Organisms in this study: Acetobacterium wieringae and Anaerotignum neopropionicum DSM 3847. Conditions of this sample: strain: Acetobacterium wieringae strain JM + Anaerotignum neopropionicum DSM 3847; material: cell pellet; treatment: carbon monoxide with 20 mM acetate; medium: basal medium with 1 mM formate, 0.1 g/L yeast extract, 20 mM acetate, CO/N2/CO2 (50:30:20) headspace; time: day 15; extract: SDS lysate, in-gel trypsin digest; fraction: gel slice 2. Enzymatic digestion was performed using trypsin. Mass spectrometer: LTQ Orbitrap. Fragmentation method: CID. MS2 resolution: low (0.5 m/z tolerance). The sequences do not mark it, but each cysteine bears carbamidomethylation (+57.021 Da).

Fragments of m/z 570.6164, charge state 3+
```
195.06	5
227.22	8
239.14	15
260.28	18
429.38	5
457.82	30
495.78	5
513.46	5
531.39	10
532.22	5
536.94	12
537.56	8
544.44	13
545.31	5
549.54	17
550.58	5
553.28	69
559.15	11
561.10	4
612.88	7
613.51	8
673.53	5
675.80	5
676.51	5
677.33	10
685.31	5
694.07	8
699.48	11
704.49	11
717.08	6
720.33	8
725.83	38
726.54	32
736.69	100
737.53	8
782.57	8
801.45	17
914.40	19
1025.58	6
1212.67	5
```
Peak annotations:
y(2): 260.28
y(6): 720.33
y(9): 1025.58
y(9)^2: 513.46
y(13)^2: 736.69
y(14)^3: 536.94
b(2): 239.14
b(6): 685.31
b(9)^2: 495.78
b(10)^2: 531.39
b(11)^2: 612.88
b(13)^2: 725.83
b(13)-H2O^2: 717.08
Candidate peptides:
1. THGEM[+15.9949]LPAHAYPELK	near certain
Formula: C76H116N20O23S | Calculated mass: 1708.8243 Da | Error: +1.8 ppm | Explained intensity: 41% | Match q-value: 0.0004 | Observed mass: 1708.827 Da